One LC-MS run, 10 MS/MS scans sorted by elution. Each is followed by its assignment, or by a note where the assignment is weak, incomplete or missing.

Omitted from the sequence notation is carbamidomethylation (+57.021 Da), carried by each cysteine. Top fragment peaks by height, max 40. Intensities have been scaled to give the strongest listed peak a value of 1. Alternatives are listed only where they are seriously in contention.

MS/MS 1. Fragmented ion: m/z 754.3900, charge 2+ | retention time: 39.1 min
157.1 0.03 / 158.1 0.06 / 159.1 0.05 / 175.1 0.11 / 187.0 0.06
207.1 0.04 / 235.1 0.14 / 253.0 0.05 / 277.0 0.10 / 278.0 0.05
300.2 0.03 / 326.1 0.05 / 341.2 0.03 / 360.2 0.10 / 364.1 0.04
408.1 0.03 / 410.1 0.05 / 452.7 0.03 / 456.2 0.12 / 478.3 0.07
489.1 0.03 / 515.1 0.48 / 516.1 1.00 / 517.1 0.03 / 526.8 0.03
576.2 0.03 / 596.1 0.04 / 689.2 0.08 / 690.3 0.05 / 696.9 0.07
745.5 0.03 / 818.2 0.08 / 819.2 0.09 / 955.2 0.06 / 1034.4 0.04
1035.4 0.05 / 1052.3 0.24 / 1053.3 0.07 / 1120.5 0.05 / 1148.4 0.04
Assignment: DALRPHELSQ(+0.98)GQR
Match probability: 0.90
Close rivals: DALRPHELSQGQ(+0.98)R, probability 0.05
Too few site-determining ions to place the modification firmly.
Modifications: deamidation on Q10
Calculated mass: 1506.7539 Da
Precursor error: +7.7 ppm
Share of listed intensity explained: 41%
Residues whose order the peaks leave open: G11-Q12
Identified fragments under the best match: 1052.3 = y9, 456.2 = b4, 175.1 = y1, 360.2 = y3, 819.2 = b7, 818.2 = y7, 689.2 = y6, 1053.3 = y9+i, 696.9 = y12²⁺, 478.3 = y8²⁺, 187.0 = b2, 158.1 = y1-NH3, 955.2 = y8, 1120.5 = a10, 690.3 = b6, 1035.4 = y9-NH3, 1148.4 = b10, 1034.4 = y9-H2O, 489.1 = y4, 526.8 = y9²⁺, 576.2 = y5, 300.2 = b3

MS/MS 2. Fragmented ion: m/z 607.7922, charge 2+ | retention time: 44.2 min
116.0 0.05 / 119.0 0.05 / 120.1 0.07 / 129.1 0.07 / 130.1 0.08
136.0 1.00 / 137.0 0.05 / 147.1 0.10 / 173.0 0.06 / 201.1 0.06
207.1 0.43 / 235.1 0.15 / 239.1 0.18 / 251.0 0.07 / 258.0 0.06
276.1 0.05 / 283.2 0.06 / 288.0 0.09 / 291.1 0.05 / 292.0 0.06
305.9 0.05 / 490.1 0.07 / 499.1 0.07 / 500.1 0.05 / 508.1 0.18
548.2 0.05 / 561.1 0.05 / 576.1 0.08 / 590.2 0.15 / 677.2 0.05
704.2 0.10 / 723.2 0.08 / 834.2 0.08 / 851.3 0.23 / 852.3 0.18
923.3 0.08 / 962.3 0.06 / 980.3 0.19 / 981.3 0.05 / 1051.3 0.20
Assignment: YAEFE(+14.02)REEK
Match probability: 0.65
Close rivals: YAEFERE(+14.02)EK, probability 0.15
Too few site-determining ions to place the modification firmly.
Identified fragments under the best match: 207.1 = a2, 851.3 = y6, 1051.3 = y8, 980.3 = y7, 235.1 = b2, 704.2 = y5, 147.1 = y1, 834.2 = y6-NH3, 129.1 = y1-H2O, 120.1 = immonium F, 258.0 = y2-H2O, 962.3 = y7-H2O, 561.1 = y4, 981.3 = y7+i, 276.1 = y2

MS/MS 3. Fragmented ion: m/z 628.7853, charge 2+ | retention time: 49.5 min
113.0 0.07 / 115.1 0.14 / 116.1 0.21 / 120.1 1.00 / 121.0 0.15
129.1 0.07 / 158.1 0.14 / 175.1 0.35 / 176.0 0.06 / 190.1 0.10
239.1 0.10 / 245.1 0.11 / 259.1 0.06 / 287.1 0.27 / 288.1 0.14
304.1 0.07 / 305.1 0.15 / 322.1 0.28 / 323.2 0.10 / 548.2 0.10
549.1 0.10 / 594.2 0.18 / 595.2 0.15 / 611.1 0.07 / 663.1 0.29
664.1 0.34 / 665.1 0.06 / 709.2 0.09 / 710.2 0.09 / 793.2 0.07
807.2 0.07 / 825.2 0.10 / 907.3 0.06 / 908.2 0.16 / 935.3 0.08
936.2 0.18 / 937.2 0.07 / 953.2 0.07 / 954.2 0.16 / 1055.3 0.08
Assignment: FREDDE(+14.02)EFR
Match probability: 0.45
Close rivals: FREDDEE(+14.02)FR, probability 0.45
Too few site-determining ions to place the modification firmly.
Identified fragments under the best match: 175.1 = y1, 663.1 = b5, 322.1 = y2, 287.1 = b2-NH3, 936.2 = y7-NH3, 594.2 = y4, 305.1 = y2-NH3, 158.1 = y1-NH3, 548.2 = b4, 709.2 = y5, 807.2 = y6-NH3, 953.2 = y7, 937.2 = y7-NH3+i, 907.3 = a7

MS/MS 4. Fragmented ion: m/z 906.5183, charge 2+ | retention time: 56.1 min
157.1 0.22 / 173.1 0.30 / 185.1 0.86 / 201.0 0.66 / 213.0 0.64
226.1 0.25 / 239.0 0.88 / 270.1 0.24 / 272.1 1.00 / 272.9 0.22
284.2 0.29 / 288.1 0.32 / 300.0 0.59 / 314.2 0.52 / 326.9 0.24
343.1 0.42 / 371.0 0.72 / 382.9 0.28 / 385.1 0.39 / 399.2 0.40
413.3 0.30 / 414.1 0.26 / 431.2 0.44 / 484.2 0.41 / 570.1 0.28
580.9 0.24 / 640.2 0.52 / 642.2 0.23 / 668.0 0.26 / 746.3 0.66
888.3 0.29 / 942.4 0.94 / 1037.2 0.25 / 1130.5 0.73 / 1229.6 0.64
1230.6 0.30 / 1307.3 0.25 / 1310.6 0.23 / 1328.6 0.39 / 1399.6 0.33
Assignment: VIAEAVVTSPVGQ(+0.98)EGVKK
Match probability: 0.90
Modifications: deamidation on Q13
Calculated mass: 1811.0040 Da
Precursor error: +9.9 ppm
Share of listed intensity explained: 44%
Residues whose order the peaks leave open: V1-I2, T8-S9, P10-V11, G12-E14, G15-K18
Identified fragments: 942.4 = y9, 185.1 = a2, 1130.5 = y11, 746.3 = y7, 213.0 = b2, 1229.6 = y12, 431.2 = y4, 484.2 = b5, 385.1 = a4, 1328.6 = y13, 1399.6 = y14, 413.3 = b4 or y4-H2O, 1230.6 = y12+i, 284.2 = b3, 1310.6 = y13-H2O

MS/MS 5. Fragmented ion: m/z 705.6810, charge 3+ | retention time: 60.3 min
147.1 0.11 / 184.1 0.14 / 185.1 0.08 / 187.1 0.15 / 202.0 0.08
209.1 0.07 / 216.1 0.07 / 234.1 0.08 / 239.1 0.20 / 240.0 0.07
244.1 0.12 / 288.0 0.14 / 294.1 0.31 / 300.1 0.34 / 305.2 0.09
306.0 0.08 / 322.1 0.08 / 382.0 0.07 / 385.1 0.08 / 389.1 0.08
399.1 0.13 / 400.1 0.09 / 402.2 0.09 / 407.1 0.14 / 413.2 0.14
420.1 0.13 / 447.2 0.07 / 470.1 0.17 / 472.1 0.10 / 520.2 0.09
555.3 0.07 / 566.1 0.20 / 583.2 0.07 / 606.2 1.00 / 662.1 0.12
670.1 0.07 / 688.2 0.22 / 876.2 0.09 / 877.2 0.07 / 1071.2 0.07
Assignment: FNHAISNLDNINENVN(+0.98)ASK
Match probability: 0.75
Close rivals: FNHAISNLDNIN(+0.98)ENVNASK, probability 0.10; FNHAISNLDNINEN(+0.98)VNASK, probability 0.05
Too few site-determining ions to place the modification firmly.
Identified fragments under the best match: 470.1 = b4, 288.0 = y3-NH3, 399.1 = b3, 420.1 = y4, 244.1 = b2-H2O, 147.1 = y1, 876.2 = y8, 305.2 = y3, 402.2 = y4-H2O, 234.1 = y2, 583.2 = b5, 216.1 = y2-H2O, 670.1 = b6

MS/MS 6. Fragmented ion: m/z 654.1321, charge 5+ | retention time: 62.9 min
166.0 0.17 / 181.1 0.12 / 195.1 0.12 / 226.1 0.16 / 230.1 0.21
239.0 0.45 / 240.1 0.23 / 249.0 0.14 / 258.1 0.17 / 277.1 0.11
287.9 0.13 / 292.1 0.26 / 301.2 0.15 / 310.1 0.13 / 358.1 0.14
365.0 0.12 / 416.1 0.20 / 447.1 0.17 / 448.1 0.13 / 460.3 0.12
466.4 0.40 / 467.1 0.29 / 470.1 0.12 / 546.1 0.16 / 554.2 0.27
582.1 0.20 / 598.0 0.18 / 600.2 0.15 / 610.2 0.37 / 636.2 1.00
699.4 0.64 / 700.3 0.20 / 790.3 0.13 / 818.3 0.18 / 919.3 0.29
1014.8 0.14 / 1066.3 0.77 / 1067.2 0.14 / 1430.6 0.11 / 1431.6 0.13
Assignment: TQSGLLYQVM(+15.99)TPAEGDKPKDTDTVQVHYK selected as M+1
Match probability: 0.90
Modifications: oxidation on M10
Calculated mass: 3264.5973 Da
Share of listed intensity explained: 18%
Residues whose order the peaks leave open: T1-Q2, S3-L6, Y7-T11, P12-K17, P18-Q25, Y28-K29
Identified fragments: 292.1 = y2-H2O, 230.1 = b2, 582.1 = b6-H2O, 447.1 = y3, 546.1 = y4, 600.2 = b6, 1014.8 = y18²⁺, 310.1 = y2, 470.1 = b5-NH3, 1430.6 = y12

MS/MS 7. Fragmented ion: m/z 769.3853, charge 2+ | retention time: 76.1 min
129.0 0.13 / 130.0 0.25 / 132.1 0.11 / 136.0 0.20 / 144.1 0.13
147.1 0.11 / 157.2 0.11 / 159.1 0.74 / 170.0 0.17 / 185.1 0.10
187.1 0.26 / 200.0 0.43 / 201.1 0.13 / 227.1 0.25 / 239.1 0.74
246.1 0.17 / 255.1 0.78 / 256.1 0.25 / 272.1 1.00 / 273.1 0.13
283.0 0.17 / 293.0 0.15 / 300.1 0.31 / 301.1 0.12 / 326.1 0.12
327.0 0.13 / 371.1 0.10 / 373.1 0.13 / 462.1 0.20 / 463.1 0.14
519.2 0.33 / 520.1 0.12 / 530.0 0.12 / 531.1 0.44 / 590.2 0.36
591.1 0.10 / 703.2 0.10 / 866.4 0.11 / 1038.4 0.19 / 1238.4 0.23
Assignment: WLAEGN(+0.98)YLAGSEVK
Match probability: 0.98
Modifications: deamidation on N6
Calculated mass: 1536.7460 Da
Precursor error: +6.5 ppm
Share of listed intensity explained: 41%
Residues whose order the peaks leave open: W1-L2, G5-N6, S11-E12
Identified fragments: 272.1 = a2, 590.2 = y6, 519.2 = y5, 300.1 = b2, 130.0 = y1-NH3, 1238.4 = y12, 136.0 = immonium Y, 462.1 = y4, 1038.4 = y10, 246.1 = y2, 129.0 = y1-H2O, 520.1 = y5+i, 866.4 = y8, 147.1 = y1, 703.2 = y7, 591.1 = y6+i, 371.1 = b3

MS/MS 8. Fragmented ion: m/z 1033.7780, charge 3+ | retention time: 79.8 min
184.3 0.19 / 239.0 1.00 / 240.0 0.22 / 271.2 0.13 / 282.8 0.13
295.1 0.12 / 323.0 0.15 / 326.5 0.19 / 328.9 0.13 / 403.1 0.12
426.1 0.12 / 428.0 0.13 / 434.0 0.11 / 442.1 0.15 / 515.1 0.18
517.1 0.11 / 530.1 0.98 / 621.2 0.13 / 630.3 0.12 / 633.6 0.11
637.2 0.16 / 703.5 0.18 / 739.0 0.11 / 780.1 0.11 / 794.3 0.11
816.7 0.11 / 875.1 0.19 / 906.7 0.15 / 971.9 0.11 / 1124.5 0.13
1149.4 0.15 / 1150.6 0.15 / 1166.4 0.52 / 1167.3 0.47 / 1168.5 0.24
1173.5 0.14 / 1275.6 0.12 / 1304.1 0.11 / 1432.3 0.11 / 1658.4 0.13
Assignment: LSFQRDFSGQHNSYSGQSSSYGEQNSDS
Match probability: 0.60
Identified fragments: 239.0 = b4²⁺, 1166.4 = b10, 1167.3 = b10+i, 906.7 = b16²⁺, 1173.5 = b21-H2O²⁺, 1275.6 = b23²⁺ or a11

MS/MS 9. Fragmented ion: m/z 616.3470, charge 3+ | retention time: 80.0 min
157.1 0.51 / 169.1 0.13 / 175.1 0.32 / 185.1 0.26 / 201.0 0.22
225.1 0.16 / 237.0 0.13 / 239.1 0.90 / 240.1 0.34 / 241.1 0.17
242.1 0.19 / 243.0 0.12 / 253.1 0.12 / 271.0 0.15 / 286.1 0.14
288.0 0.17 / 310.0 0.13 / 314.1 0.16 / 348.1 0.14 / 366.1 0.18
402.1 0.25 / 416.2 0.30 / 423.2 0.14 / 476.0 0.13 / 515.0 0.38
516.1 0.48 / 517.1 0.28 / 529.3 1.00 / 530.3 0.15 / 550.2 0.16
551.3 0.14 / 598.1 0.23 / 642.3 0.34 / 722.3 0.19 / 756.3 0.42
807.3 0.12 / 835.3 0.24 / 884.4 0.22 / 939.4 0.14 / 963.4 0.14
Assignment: ALEVHN(+0.98)GLQQNILQIR
Match probability: 0.90
Modifications: deamidation on N6
Calculated mass: 1846.0061 Da
Precursor error: +7.1 ppm
Share of listed intensity explained: 48%
Residues whose order the peaks leave open: A1-L2, V4-H5, N6-G7
Identified fragments: 529.3 = y4, 157.1 = a2, 756.3 = y6, 642.3 = y5, 175.1 = y1, 416.2 = y3, 185.1 = b2, 835.3 = b8, 884.4 = y7, 722.3 = b7, 288.0 = y2, 550.2 = b5, 314.1 = b3, 530.3 = y4+i, 271.0 = y2-NH3, 963.4 = b9, 286.1 = a3

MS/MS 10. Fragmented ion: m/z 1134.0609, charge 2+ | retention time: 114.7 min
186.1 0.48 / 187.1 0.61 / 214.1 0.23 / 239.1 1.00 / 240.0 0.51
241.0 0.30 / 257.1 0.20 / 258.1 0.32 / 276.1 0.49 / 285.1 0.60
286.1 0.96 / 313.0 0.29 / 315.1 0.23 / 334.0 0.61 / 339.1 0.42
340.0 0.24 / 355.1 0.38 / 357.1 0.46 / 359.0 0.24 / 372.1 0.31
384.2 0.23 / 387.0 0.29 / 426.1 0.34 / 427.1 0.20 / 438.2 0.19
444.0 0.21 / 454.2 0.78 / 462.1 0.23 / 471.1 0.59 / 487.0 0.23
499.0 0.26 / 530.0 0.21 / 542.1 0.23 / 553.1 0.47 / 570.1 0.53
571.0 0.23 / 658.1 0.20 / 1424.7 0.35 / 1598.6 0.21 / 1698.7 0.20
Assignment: ADVANVVGFIDDQQFGEFKPA
Match probability: 0.90
Modifications: none
Calculated mass: 2266.0906 Da
Precursor error: +7.3 ppm
Share of listed intensity explained: 37%
Residues whose order the peaks leave open: A1-V3, G8-E17, P20-A21
Identified fragments: 286.1 = b3, 454.2 = b5-NH3, 187.1 = y2, 471.1 = b5, 570.1 = b6, 357.1 = b4, 339.1 = b4-H2O, 258.1 = a3, 462.1 = y4, 571.0 = b6+i, 315.1 = y3, 1598.6 = y14

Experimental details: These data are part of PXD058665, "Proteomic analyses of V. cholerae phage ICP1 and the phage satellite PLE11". The study covers Vibrio cholerae O1 biovar El Tor str. N16961 and Vibrio phage ICP1_2006_E. The sample: strain: ICP1_2006_Dha_E deltaCRISPR deltacas2-3; material: purified ICP1 virions; genotype: PLE-negative host; treatment: infection with ICP1_2006_Dha_E deltaCRISPR deltacas2-3 at MOI 2.5. Enzymatic digestion was performed using trypsin. For these measurements the instrument was Orbitrap Fusion Lumos and fragmentation was done by HCD. Expect fragment mass errors of up to 0.5 m/z.